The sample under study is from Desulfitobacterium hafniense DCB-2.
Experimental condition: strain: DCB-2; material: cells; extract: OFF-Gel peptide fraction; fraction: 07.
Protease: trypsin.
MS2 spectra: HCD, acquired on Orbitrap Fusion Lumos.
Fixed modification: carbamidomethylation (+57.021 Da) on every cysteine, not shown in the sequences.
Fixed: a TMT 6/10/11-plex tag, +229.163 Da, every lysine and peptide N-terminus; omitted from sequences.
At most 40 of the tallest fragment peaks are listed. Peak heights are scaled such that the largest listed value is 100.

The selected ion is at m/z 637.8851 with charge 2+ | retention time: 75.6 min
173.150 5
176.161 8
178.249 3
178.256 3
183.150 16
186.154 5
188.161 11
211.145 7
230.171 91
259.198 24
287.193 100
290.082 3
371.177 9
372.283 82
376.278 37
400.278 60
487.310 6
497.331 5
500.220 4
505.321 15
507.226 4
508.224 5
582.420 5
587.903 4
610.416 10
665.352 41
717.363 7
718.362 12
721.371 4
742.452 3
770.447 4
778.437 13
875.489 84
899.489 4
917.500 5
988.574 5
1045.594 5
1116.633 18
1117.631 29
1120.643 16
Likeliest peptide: GIPICEK, 0.99
Modifications: only the fixed ones; Theoretical neutral mass: 1273.7470 Da; Taxon: Desulfitobacterium hafniense; Peptide ends: one end was not made by the enzyme; Order taken from the database: none
Marked peaks:
ion	m/z
internal-IP-CO	183.150
internal-IP	211.145
intact tag	230.171
a1	259.198
b1	287.193
internal-CE	290.082
internal-PIC	371.177
a2	372.283
y1	376.278
b2	400.278
y2-H2O	487.310
b3	497.331
internal-PICE	500.220
y2	505.321
a4	582.420
b4	610.416
y3	665.352
a5	742.452
b5	770.447
y4	778.437
y5	875.489
b6	899.489
y6	988.574